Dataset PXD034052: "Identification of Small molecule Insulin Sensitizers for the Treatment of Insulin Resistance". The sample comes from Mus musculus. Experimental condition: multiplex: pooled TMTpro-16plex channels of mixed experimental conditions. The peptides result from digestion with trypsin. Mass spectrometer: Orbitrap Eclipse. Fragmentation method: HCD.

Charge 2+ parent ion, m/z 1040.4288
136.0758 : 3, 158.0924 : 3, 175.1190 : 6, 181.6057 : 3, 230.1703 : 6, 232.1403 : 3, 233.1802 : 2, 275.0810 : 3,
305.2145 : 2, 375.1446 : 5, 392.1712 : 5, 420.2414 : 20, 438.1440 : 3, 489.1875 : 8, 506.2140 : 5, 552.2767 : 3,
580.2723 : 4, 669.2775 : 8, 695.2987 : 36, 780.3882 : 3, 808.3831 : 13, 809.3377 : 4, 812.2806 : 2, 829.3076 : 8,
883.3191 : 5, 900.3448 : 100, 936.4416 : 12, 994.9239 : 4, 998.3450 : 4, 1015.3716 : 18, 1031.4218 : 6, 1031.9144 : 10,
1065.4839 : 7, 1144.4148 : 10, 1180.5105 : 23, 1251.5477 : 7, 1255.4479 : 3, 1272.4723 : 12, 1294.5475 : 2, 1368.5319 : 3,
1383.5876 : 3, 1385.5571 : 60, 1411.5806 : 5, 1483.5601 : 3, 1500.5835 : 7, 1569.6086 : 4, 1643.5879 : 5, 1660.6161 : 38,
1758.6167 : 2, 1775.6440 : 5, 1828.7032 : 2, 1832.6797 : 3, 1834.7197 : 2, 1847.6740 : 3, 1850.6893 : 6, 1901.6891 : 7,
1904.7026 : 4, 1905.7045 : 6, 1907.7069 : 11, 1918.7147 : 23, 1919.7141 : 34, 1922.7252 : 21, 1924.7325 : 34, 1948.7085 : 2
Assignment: [TMTpro]-DC[Carbamidomethyl]DLQEDAC[Carbamidomethyl]YNC[Carbamidomethyl]GR
Confidence: firm
PTMs: a TMTpro tag on the N-terminus, carbamidomethylation on C2, carbamidomethylation on C9 and carbamidomethylation on C12; Calculated mass: 2078.8417 Da; Precursor error: +0.7 ppm; Backbone bonds with an ion: 13 of 13; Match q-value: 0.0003; Observed mass: 2078.843 Da; Order not shown by the fragments: none
Marked peaks: 136.08 [immonium Y], 158.09 [y1-NH3+], 175.12 [y1+], 232.14 [y2+], 275.08 [NC[Carbamidomethyl] internal], 305.21 [whole tag], 375.14 [y3-NH3+], 392.17 [y3+], 420.24 [b1+], 438.14 [C[Carbamidomethyl]YN internal], 489.19 [y4-NH3+], 506.21 [y4+], 552.28 [a2+], 580.27 [b2+], 669.28 [y5+], 695.30 [b3+], 780.39 [a4+], 808.38 [b4+], 812.28 [y6-NH3+], 829.31 [y6+], 883.32 [y7-NH3+], 900.34 [y7+], 936.44 [b5+], 998.35 [y8-NH3+], 1015.37 [y8+], 1031.42 [precursor-H2O++], 1031.91 [precursor-NH3++], 1065.48 [b6+], 1144.41 [y9+], 1180.51 [b7+], 1251.55 [b8+], 1255.45 [y10-NH3+], 1272.47 [y10+], 1368.53 [y11-NH3+], 1383.59 [a9+], 1385.56 [y11+], 1411.58 [b9+], 1483.56 [y12-NH3+], 1500.58 [y12+], 1643.59 [y13-NH3+], 1660.62 [y13+]